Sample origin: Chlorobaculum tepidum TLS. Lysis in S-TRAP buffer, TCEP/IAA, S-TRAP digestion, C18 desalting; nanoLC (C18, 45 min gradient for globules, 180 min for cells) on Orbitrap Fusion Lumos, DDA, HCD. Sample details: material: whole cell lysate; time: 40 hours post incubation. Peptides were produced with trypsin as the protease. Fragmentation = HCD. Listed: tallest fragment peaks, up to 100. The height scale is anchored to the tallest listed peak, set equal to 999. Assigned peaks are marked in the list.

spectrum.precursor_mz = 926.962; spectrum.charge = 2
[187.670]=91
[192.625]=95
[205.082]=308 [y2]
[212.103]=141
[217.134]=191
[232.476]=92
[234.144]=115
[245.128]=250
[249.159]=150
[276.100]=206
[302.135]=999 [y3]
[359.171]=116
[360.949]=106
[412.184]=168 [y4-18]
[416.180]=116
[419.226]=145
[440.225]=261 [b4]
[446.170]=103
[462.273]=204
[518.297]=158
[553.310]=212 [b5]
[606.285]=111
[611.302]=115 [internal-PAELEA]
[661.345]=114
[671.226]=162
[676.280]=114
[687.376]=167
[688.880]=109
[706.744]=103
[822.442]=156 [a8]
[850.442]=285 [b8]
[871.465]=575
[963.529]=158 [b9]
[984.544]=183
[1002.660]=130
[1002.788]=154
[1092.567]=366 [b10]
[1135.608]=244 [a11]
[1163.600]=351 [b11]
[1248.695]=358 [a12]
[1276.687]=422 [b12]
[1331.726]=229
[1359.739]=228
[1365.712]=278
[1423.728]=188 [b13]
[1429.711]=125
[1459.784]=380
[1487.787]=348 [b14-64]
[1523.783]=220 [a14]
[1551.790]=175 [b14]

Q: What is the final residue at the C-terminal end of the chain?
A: Glutamate (E).

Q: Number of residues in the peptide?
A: Length: 17 residues.

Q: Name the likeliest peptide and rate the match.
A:
#1 GRPEIPAELEALM(+15.99)QPGE | near certain, 99%
Probably co-isolated: YIFPNSM(+15.99)LPSPSQISR (2+), giving y6 687.376, y8 871.465, y9 984.544, y13 1429.711